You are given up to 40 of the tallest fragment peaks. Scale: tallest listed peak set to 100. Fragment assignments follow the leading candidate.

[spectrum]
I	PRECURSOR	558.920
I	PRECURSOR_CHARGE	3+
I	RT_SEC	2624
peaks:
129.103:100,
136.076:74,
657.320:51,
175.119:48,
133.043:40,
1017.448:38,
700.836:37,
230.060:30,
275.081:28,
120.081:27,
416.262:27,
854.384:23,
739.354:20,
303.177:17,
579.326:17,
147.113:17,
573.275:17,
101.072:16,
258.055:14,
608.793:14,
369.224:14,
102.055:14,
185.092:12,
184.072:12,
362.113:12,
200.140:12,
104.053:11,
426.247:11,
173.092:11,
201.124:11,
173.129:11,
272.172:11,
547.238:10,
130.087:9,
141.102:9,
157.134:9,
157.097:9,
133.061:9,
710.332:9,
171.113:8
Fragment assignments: {"175.12": "y1 +R", "303.18": "y2 +Q", "416.26": "y3 +L", "579.33": "y4 +Y", "739.35": "y5 +C[Carbamidomethyl]", "854.38": "y6 +D", "1017.45": "y7 +Y", "573.28": "y8^2 +K", "608.79": "y9^2 +A", "657.32": "y10^2 +P", "700.84": "y11^2 +S", "275.08": "b2 +C[Carbamidomethyl]N", "362.11": "b3 +S", "258.06": "b2-NH3", "133.04": "a1", "157.10": "int(SP-CO)", "185.09": "int(SP)", "200.14": "int(AK)", "101.07": "imm(Q)", "136.08": "imm(Y)"}
Call: C[Carbamidomethyl]NSPAKYDC[Carbamidomethyl]YLQR, probability 99%
Mods: carbamidomethylation on C1 and carbamidomethylation on C9; Molecular formula: C70H107N21O23S2; Matched intensity: 61%; Bonds covered: 11 of 12; From protein: F-box only protein 5 (FBXO5, Q9UKT4); Protein's organism: Homo sapiens; Precursor neutral mass: 1673.738 Da

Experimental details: The sample material stems from Homo sapiens. Experimental condition: strain: K562; material: cytoplasmic fraction; extract: total protein; method: nanoLC-MS/MS Q Exactive Plus, data-dependent. The proteins underwent trypsin digestion. Which fragmentation method? HCD.